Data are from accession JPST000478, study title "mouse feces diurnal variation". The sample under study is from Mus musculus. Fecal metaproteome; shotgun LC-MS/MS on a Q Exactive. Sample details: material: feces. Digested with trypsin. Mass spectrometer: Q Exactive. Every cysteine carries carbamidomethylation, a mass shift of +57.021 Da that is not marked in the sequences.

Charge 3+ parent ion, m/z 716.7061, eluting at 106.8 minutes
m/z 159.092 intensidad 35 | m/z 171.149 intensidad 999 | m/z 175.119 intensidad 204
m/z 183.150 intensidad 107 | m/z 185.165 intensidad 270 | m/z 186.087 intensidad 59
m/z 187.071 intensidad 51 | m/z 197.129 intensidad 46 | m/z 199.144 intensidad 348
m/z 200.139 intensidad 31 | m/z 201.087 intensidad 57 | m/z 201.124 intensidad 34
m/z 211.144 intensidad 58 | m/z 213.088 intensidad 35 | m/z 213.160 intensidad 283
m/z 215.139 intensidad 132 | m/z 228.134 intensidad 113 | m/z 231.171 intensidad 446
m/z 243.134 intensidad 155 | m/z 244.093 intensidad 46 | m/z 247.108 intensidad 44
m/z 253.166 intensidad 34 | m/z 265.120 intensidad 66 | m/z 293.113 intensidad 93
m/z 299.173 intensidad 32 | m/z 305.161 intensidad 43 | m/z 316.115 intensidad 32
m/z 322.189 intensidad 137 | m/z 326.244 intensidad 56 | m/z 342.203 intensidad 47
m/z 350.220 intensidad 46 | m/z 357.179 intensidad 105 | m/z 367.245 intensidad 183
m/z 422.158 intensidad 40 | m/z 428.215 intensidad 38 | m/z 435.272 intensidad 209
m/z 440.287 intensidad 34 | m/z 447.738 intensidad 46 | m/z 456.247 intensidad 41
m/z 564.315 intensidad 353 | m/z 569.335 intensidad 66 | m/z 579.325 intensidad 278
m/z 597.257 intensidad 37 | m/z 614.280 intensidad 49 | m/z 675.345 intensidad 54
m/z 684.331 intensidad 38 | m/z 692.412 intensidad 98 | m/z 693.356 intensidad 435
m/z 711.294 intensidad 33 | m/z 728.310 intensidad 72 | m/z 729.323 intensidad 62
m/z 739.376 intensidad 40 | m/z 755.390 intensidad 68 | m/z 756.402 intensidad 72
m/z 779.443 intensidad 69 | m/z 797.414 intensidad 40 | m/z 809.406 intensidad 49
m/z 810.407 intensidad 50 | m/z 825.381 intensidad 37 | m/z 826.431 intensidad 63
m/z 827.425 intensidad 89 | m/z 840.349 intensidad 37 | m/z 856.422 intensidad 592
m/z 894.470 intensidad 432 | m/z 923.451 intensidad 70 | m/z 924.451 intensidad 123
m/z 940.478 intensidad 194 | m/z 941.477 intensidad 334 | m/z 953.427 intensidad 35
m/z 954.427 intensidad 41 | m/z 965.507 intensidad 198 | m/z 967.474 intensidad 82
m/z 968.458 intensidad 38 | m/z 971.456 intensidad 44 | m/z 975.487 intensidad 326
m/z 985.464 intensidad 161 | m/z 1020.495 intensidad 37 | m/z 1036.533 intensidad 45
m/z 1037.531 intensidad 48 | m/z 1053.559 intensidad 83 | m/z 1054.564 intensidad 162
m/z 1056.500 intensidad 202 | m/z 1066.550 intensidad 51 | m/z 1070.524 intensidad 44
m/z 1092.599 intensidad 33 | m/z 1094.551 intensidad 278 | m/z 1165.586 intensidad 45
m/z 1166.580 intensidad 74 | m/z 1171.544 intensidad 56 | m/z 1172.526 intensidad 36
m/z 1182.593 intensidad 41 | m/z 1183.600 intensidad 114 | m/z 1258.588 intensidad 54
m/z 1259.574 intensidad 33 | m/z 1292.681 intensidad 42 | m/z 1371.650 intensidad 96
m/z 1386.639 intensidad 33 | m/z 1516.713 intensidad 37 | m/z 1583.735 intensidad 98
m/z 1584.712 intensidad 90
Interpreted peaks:
mz,ion
175.12,y1 +R
322.19,y2 +F
435.27,y3 +L
564.32,y4 +E
693.36,y5 +E
856.42,y6 +Y
985.46,y7 +E
1056.50,y8 +A
1371.65,y11 +LSD
1583.74,y13 +PD
975.49,y16^2+ +PIR
199.14,b2 +VV
1092.60,b10
1292.68,b12 +AE
305.16,y2-NH3
675.35,y5-H2O
171.15,a2
316.12,int(DAE)
367.25,int(PIR)
422.16,int(EYE)
579.33,int(PIRPD)
692.41,int(PIRPDL)
Possible sequences:
* VVPIRPDLSDAEYEELFR	0.99
Mods: none
Elemental formula: C97H150N24O31
Calculated mass: 2147.0899 Da
Precursor error: +3.1 ppm
Share of listed intensity explained: 43%
From protein: Gamma-glutamyl hydrolase (Ggh, Q9Z0L8)
Residues: 70-87
Order not fixed by the main ion series: P3-R5, P6-D7, L8-D10